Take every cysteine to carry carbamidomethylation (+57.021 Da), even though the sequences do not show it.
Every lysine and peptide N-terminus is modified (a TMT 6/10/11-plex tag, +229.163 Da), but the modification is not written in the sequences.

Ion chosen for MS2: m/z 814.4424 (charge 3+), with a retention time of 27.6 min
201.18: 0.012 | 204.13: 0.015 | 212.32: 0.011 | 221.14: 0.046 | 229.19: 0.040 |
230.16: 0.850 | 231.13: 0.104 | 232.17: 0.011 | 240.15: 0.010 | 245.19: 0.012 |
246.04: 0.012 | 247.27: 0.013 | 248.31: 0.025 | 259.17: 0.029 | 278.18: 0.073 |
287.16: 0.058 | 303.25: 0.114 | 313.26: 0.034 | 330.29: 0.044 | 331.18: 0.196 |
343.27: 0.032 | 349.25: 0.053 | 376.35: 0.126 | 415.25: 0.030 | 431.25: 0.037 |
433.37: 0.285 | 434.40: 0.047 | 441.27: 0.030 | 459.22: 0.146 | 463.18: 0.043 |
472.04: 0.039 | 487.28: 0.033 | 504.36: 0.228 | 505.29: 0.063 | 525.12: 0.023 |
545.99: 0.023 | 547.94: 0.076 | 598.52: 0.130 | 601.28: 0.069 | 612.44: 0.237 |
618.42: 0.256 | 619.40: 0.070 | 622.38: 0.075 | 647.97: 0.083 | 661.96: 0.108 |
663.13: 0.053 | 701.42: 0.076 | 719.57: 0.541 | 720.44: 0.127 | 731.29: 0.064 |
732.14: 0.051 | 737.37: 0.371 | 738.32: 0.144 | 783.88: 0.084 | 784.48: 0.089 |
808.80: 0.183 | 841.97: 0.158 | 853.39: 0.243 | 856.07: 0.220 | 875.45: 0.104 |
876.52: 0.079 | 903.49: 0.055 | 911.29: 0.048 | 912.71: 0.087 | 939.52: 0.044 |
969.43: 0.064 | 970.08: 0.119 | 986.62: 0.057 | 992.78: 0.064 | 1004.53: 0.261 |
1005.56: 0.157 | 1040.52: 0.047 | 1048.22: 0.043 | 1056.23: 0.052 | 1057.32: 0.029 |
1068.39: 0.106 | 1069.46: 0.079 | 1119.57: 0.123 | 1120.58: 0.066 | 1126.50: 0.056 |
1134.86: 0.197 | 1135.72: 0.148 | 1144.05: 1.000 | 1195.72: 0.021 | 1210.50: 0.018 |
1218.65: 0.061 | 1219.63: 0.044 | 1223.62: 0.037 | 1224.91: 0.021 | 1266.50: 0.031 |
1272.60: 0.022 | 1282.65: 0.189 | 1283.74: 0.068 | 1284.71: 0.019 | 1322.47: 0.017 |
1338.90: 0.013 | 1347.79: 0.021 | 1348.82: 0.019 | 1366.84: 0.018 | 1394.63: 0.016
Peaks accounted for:
- 376.35: y1 +K
- 433.37: y2 +G
- 504.36: y3 +A
- 618.42: y4 +N
- 875.45: y7 +GSL
- 1004.53: y8 +E
- 1119.57: y9 +D
- 1218.65: y10 +V
- 1347.79: y11 +E
- 853.39: y12++ +K
- 1056.23: y15++ +QYD
- 331.18: b1 +T
- 459.22: b2 +Q
- 230.16: b2++
- 622.38: b3 +Y
- 737.37: b4 +D
- 547.94: b5++ +K
- 1223.62: b6 +E
- 612.44: b6++
- 719.57: b8++ +VD
- 783.88: b9++ +E
- 856.07: b11++ +GS
- 912.71: b12++ +L
- 969.43: b13++ +N
- 415.25: y2-H2O
- 487.28: y3-NH3
- 441.27: b2-H2O
- 903.49: b12-H2O++
- 303.25: a1
- 431.25: a2
- 1195.72: a6
- 661.96: b7++ or y14+++
- 808.80: p-H2O+++
- 434.40: y2 isotope
- 505.29: y3 isotope
- 619.40: y4 isotope
- 738.32: b4 isotope
- 1005.56: y8 isotope
- 1120.58: y9 isotope
- 1219.63: y10 isotope
- 1348.82: y11 isotope
Likeliest peptide: TQYDKEVDEGSLNAGK
Posterior probability: 99%
Formula: C97[13C]12H176N23[15N]3O36
Monoisotopic mass: 2440.3054 Da
Mass error: -0.0 ppm
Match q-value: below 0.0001
Protein: Hexokinase HKDC1 (Hkdc1, Q91W97)
Position in protein: 720-735
Species: Mus musculus
Residues the ladder does not order: G10-S11

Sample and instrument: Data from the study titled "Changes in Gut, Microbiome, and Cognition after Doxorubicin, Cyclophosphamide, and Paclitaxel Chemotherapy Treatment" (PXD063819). The sample was obtained from Mus musculus. Cleaved with trypsin. Source instrument: Orbitrap Eclipse. Expect fragment mass errors of up to 0.5 m/z.